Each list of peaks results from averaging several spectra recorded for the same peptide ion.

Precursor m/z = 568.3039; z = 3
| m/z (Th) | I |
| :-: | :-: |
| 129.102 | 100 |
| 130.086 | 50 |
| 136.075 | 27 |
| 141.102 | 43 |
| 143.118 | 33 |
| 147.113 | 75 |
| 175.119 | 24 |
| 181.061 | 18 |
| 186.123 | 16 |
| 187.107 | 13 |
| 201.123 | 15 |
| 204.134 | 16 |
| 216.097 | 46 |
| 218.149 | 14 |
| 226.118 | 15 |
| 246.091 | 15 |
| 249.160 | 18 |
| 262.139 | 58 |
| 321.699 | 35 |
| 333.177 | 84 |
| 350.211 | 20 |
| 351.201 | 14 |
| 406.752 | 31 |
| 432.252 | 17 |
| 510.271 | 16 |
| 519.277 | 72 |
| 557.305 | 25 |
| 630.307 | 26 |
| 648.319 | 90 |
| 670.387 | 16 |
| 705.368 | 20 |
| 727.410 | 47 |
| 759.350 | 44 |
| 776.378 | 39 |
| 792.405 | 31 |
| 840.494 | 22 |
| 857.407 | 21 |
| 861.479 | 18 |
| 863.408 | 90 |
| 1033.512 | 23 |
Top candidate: [Carbamidomethyl]-KKNELGLSQESVADK
Probability: 55%
Runners-up: K[Carbamidomethyl]KNELGLSQESVADK 25%; KK[Carbamidomethyl]NELGLSQESVADK 5%; KKNE[Carbamidomethyl]LGLSQESVADK 5%
Fragment assignments under the best match:
* 129.10 = y1-H2O
* 863.41 = y8
* 648.32 = y6
* 333.18 = y3
* 147.11 = y1
* 519.28 = y5
* 262.14 = y2
* 130.09 = y1-NH3
* 727.41 = b6
* 216.10 = SQ internal
* 759.35 = y7-NH3
* 776.38 = y7
* 630.31 = y6-H2O
* 557.31 = b4
* 1033.51 = y10
* 840.49 = b7
* 670.39 = b5
* 186.12 = b1
* 201.12 = LS internal
* 187.11 = SV internal

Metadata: Sample from Escherichia coli. Tandem mass spectra were obtained by HCD.